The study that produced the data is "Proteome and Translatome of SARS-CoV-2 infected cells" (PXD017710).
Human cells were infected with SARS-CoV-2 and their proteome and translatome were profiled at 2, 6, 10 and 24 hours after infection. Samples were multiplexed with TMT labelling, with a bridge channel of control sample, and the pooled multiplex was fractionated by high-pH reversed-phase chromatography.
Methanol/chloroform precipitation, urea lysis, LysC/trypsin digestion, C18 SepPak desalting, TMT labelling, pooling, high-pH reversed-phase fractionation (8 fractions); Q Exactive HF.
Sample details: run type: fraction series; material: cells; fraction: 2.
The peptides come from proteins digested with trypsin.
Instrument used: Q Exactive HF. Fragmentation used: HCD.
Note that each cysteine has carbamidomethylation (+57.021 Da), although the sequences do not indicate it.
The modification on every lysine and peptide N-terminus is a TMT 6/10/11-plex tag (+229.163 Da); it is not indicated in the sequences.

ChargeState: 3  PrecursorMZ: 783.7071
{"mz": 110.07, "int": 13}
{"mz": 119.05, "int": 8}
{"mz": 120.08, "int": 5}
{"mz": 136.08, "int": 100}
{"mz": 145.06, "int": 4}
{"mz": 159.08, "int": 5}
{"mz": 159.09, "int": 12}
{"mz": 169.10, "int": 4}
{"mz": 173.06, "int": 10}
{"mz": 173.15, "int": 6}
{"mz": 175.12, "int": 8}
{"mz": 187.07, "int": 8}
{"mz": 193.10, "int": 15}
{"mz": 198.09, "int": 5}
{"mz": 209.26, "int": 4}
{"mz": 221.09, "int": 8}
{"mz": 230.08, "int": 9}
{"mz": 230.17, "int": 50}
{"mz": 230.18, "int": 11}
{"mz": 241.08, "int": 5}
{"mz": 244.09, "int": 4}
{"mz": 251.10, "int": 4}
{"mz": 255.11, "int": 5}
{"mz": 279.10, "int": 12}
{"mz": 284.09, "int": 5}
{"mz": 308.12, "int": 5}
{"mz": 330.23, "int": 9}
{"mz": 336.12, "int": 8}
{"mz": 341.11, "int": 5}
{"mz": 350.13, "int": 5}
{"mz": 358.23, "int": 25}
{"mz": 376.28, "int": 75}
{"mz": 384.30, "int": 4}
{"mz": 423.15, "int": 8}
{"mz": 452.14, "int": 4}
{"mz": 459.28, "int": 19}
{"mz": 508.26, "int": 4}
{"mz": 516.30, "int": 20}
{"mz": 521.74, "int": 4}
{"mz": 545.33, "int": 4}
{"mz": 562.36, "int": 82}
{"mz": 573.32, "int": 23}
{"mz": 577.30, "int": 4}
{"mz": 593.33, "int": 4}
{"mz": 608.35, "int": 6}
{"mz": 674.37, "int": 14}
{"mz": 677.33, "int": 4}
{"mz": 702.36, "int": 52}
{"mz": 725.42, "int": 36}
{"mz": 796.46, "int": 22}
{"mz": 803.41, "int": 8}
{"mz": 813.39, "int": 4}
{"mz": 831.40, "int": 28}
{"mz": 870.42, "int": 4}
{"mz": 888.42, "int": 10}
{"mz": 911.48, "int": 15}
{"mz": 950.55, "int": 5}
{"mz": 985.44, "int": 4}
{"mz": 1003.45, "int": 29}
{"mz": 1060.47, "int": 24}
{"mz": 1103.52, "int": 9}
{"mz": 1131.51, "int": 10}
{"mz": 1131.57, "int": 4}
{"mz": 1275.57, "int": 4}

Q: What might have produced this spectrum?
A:
1. QTGGEEGDGASGYDAYWK - very strong, 99%

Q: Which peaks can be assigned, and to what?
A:
376.28 y1
562.36 y2
725.42 y3
796.46 y4
911.48 y5
1131.57 y7
358.23 b1
459.28 b2
516.30 b3
573.32 b4
702.36 b5
831.40 b6
888.42 b7
1003.45 b8
1060.47 b9
1131.51 b10
1275.57 b12
545.33 y2-NH3
813.39 b6-H2O
870.42 b7-H2O
985.44 b8-H2O
330.23 a1
674.37 a5
803.41 a6
1103.52 a10
145.06 int(SG)
159.08 int(TG)
173.06 int(GD)
187.07 int(GE)
193.10 int(GY-CO)
221.09 int(GY)
230.08 int(GDG)
244.09 int(GGE)
251.10 int(YD-CO)
279.10 int(YD)
308.12 int(SGY)
336.12 int(GYD)
350.13 int(YDA)
423.15 int(SGYD)
136.08 Y immonium
159.09 W immonium
230.17 cleaved tag

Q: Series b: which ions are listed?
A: b1, b2, b3, b4, b5, b6, b7, b8, b9, b10 and b12.